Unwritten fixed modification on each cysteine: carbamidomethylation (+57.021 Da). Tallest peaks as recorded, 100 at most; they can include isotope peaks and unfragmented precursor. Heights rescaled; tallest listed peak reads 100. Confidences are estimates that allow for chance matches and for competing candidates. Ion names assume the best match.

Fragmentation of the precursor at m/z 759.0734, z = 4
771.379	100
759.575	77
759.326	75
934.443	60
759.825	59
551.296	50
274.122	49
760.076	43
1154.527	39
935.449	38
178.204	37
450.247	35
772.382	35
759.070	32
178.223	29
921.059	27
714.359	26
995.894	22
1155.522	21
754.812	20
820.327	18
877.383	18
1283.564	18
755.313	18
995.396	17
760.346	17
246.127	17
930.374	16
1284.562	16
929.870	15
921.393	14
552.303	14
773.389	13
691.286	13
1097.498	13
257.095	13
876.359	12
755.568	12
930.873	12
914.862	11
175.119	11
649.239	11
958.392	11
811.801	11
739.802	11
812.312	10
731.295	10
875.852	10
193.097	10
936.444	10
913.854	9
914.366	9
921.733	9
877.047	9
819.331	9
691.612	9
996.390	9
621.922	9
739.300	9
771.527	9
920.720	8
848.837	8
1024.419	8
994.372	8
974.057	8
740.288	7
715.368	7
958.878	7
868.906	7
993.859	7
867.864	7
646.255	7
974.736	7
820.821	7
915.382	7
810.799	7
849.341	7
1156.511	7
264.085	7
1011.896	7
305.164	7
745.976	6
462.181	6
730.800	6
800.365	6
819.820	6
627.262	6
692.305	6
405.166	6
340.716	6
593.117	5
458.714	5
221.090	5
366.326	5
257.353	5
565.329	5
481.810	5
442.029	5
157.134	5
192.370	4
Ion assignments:
771.379  y7
759.575  precursor^4 13C2
759.326  precursor^4 13C
934.443  y8
759.825  precursor^4 13C3
551.296  y5
274.122  b2
1154.527  y10
935.449  y8 13C
450.247  y4
772.382  y7 13C
759.070  precursor^4
714.359  y6
1155.522  y10 13C
754.812  precursor-NH3^4
877.383  y23^3 13C
1283.564  y11
246.127  a2
1284.562  y11 13C
552.303  y5 13C
773.389  y7 13C2
1097.498  y9
876.359  b15^2 13C
175.119  y1
875.852  b15^2
877.047  y23^3
920.720  y24^3
974.057  y25^3
715.368  y6 13C
868.906  y15^2
305.164  y2-NH3
462.181  b4
730.800  y25^4
405.166  b3
458.714  y8-H2O^2
Best match: LCMGPSPNLCEPNNKEGYYGYTGAFR, carrying a potassium ion in place of a proton (+37.956 Da) at an undetermined site 90%
Observed mass: 3032.264 Da

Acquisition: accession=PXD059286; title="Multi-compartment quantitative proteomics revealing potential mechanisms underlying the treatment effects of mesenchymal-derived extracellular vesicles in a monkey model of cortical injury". Species sampled: Macaca mulatta. Sample details: material: depleted plasma; health: cortical injury of primary motor cortex; time: 14 days after injury (before second infusion). Peptides were produced with trypsin as the protease. The measurements used Orbitrap Fusion Lumos as the mass spectrometer and HCD for fragmentation.